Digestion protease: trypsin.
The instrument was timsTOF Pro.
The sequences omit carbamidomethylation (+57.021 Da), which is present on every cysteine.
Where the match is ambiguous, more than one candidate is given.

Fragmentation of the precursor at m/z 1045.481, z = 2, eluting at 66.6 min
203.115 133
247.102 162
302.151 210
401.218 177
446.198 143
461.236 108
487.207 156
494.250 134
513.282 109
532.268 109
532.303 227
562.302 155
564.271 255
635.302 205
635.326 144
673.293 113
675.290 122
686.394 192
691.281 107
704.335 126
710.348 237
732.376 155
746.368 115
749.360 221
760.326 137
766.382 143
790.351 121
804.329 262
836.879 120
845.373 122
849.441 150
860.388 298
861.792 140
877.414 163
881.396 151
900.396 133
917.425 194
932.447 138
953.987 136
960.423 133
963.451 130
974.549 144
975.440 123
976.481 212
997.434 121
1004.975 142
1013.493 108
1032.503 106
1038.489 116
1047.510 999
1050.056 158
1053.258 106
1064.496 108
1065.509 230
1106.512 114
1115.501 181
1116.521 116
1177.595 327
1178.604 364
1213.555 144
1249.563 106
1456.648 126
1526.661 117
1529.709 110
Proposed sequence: GLMVYANQVASDMMVSVM[+15.9949]K
Estimated confidence: toss-up
Runners-up: GLMVYANQVASDMM[+15.9949]VSVMK, long shot
Same sequence; the site is what is uncertain.
Observed mass: 2088.947 Da
Matched peaks under the best match:
302.15	b3
401.22	b4
564.27	b5
635.33	b6
710.35	y6
749.36	b7
836.88	y15-NH3++
845.37	y15++
860.39	b8-NH3
877.41	b8
960.42	y17++
976.48	b9
1047.51	b10
1116.52	b11-H2O
1213.56	y11
1249.56	b12
1526.66	y14